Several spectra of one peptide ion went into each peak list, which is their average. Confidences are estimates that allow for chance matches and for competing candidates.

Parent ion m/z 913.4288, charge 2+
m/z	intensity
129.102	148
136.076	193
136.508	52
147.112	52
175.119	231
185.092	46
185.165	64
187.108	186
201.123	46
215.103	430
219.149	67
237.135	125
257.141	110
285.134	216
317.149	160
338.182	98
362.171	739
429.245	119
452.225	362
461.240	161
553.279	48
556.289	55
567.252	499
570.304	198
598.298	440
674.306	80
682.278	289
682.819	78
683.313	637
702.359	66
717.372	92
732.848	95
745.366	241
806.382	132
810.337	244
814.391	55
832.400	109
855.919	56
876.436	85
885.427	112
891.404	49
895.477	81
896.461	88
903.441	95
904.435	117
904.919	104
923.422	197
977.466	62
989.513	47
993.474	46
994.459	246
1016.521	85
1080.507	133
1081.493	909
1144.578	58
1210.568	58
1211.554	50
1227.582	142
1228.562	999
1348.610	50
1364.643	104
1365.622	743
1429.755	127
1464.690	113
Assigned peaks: y1 (175.119); y2 (338.182); y3 (452.225); y4 (567.252); y5 (682.278); y6 (810.337); y7 (923.422); y8 (994.459); y9 (1081.493); y10 (1228.562); y11 (1365.622); y11^2+ (683.313); y12 (1464.690); y12^2+ (732.848); y13^2+ (806.382); y14^2+ (855.919); b2 (215.103); b3 (362.171); b4 (461.240); b5 (598.298); b6 (745.366); b7 (832.400); b8 (903.441); b9 (1016.521); b10 (1144.578); y11-18^2+ (674.306); b7-18 (814.391); b8-18 (885.427); a2 (187.108); a5 (570.304); a6 (717.372); precursor-17^2+ (904.919); VH internal (237.135); HF-28 internal (257.141); HF internal (285.134); Imm-Y (136.076)
Rank 1: DVFVHFSAIQN[Deamidated]DNYR (confidence 99%)
Calculated monoisotopic mass: 1824.8431 Da
Intensity explained: 81%
Source protein: Cold shock-like protein CspB (cspB, P36995)
Residues: 29-43
Order not shown by the fragments: none

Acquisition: The sample under study is from Escherichia coli. Fragmentation was done with HCD.